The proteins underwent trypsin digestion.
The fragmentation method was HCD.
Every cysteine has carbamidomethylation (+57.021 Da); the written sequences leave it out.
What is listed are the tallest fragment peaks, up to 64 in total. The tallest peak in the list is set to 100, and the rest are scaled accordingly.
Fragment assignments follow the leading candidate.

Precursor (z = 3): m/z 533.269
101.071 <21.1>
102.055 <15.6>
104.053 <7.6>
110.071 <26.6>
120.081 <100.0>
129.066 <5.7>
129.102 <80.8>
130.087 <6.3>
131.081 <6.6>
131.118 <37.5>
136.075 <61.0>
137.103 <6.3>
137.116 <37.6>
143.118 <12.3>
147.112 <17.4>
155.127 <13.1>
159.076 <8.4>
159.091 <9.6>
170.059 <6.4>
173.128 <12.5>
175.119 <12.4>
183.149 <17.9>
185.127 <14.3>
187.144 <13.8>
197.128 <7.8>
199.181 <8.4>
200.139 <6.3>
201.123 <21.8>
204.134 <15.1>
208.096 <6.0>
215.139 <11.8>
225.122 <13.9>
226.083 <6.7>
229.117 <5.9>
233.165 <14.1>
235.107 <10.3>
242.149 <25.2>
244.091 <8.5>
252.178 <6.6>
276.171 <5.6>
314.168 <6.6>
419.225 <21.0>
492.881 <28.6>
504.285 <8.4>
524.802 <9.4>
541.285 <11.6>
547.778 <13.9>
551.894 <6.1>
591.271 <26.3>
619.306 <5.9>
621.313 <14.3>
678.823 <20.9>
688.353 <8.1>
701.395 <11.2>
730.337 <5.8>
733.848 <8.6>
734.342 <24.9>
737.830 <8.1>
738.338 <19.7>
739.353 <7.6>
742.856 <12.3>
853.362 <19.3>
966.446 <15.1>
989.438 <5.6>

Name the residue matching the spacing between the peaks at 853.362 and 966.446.
The step is 113.084; leucine or isoleucine (L/I) has residue mass 113.084 and matches it.

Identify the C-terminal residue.
K (lysine).

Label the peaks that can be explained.
120.081: Imm-F, 129.102: y1-H2O, 591.271: y6, 242.149: b2, 734.342: y13-NH3++, 101.071: Imm-Q, 419.225: y4, 678.823: y12++, 738.338: y7, 853.362: y8, 147.112: y1, 204.134: y2, 966.446: y9, 621.313: y11++, 225.122: b2-NH3, 547.778: y10++, 742.856: y13++, 733.848: y13-H2O++, 130.087: y1-NH3

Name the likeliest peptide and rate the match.
LQDFKLDFGN(deam)SQGK (fairly high, 95%)